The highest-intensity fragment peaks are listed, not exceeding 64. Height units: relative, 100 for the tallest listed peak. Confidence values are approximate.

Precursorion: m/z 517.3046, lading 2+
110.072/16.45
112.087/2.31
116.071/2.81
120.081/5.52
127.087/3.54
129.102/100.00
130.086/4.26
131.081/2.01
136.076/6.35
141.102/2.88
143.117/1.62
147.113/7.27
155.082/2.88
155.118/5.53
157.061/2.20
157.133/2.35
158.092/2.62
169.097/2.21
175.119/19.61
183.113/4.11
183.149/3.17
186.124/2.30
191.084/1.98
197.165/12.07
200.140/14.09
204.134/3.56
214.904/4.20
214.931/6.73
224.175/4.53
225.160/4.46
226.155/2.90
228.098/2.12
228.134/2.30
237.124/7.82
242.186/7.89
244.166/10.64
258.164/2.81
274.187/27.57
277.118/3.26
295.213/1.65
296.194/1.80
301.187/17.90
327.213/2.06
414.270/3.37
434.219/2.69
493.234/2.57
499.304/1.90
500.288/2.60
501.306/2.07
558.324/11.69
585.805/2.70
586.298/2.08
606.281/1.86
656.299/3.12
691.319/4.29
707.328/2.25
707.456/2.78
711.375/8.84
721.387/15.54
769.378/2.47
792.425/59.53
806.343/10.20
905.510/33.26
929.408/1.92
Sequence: KLAYGSLGPK
Confidence: 99%
Other candidates: -
Modifications: none; Calculated mass: 1032.5968 Da; Precursor mass error: -2.1 ppm; Explained intensity: 57%; Bonds covered: 9 of 9; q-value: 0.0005; Species: Brachypodium distachyon
Matched peaks: 129.102 = y1-H2O, 130.086 = y1-NH3, 136.076 = imm. Y, 147.113 = y1, 224.175 = b2-H2O, 225.160 = b2-NH3, 226.155 = y2-H2O, 242.186 = b2, 244.166 = y2, 295.213 = b3-H2O, 296.194 = b3-NH3, 301.187 = y3, 414.270 = y4, 501.306 = y5, 558.324 = y6, 721.387 = y7, 792.425 = y8, 905.510 = y9

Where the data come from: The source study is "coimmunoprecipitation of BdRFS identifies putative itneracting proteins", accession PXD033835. Sample source (organism): Brachypodium distachyon. Conditions of this sample: material: leaf; health: healthy; extract: co-immunoprecipitation eluate, in-gel trypsin digest. Protease used: trypsin. Analysis was carried out on Q Exactive HF. The software merged each recognised isotope cluster into one peak at charge 1.